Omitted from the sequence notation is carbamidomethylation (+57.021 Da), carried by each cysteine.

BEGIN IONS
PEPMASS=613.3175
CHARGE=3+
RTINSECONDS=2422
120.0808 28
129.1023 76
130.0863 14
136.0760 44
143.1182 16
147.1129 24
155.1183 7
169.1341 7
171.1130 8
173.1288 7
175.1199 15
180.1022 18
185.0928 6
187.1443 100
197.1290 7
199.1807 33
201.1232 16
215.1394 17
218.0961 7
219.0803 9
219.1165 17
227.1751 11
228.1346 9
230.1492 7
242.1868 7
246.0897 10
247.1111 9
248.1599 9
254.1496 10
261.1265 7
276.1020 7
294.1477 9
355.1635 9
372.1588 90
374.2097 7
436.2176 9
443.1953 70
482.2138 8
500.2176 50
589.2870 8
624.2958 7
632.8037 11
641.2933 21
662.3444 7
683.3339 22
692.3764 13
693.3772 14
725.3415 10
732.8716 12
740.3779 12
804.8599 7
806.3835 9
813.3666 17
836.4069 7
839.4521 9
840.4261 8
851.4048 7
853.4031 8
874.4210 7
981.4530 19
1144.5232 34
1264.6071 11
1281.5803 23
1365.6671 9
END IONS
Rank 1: ILM(ox)VTSSGGHVYDLTTK
Match probability: 99%
Mods: oxidation on M3
Chemical formula: C80H132N20O27S
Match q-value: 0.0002
Precursor neutral mass: 1836.931 Da
Residues the ladder does not order: S7-H10, Y12-T15
Fragment ions: y1-H2O = 129.1023, immonium Y = 136.0760, a2 = 199.1807, y1 = 147.1129, y13(2+) = 683.3339, y1-NH3 = 130.0863, y6 = 740.3779, y14(2+) = 732.8716, b2 = 227.1751, y12(2+) = 632.8037, y12 = 1264.6071, y13 = 1365.6671, y15(2+) = 806.3835, y2 = 248.1599, y7 = 839.4521, y11(2+) = 589.2870, y12-NH3(2+) = 624.2958, y2-H2O = 230.1492, b3 = 374.2097
Further peaks fit a co-eluting peptide: TINMVHYQQTNFMGR (3+, m/z 613.96): y1 = 175.1199, b2 = 215.1394, y6 = 725.3415, y8 = 981.4530, y9 = 1144.5232, y10 = 1281.5803

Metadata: The sample: organism: Metallosphaera javensis and Candidatus Micrarchaeota ARM-1; material: whole cells; treatment: co-culture with symbiont ARM-1. The enzyme used for digestion was trypsin. Instrument = Orbitrap Exploris 480; fragmentation = HCD.